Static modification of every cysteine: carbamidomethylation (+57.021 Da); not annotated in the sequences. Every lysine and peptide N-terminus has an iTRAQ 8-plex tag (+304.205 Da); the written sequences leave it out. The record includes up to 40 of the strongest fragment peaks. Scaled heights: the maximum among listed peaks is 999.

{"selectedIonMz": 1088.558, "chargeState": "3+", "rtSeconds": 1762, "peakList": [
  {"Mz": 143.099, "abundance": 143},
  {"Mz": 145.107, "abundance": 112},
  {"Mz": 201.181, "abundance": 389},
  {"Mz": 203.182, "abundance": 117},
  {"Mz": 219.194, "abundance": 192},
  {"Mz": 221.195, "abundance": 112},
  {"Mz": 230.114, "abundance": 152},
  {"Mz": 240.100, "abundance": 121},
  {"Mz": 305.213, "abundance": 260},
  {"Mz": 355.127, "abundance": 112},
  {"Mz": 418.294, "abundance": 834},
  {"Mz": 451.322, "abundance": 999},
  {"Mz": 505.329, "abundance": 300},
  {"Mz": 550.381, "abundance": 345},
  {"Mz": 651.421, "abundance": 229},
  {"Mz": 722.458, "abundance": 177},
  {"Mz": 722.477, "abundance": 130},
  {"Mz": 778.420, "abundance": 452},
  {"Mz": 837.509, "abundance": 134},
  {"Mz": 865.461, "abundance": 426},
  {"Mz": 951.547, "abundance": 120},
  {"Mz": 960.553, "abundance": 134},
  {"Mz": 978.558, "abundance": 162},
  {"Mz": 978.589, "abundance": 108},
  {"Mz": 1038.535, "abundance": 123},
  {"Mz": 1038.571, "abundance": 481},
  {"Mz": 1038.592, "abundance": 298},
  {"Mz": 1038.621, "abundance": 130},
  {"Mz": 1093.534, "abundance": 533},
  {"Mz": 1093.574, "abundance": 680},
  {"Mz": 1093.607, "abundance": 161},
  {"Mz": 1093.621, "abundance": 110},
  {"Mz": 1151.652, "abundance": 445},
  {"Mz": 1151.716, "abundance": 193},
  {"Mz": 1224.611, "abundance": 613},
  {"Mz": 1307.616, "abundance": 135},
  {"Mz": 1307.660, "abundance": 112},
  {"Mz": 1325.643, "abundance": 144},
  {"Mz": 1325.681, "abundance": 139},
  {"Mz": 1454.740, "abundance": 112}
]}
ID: LSTGDSLDMTQQDESSIISNDATVK [0.99]
Elemental formula: C121[13C]14H227N35[15N]2O53S
Matched intensity: 64%
Cleavages seen: 15 of 24
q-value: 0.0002
Stretches of unproven order: T3-D5, Q11-I17, A22-T23
Peak identities: 230.114 (int(TQ)) | 305.213 (cleaved tag) | 418.294 (b1+) | 451.322 (y1+) | 505.329 (b2+) | 550.381 (y2+) | 722.477 (y4+) | 778.420 (b5+) | 837.509 (y5+) | 865.461 (b6+) | 951.547 (y6+) | 978.558 (b7+) | 1038.571 (y7+) | 1093.574 (b8+) | 1151.652 (y8+) | 1224.611 (b9+) | 1307.660 (b10-H2O+) | 1325.643 (b10+)

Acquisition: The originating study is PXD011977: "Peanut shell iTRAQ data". This sample is of Arachis hypogaea origin. The sample: run type: fraction series; material: shell; extract: high-pH reversed-phase peptide fraction; itraq channels: mixed treatment conditions. Proteins were proteolysed with trypsin. Source instrument: TripleTOF 5600.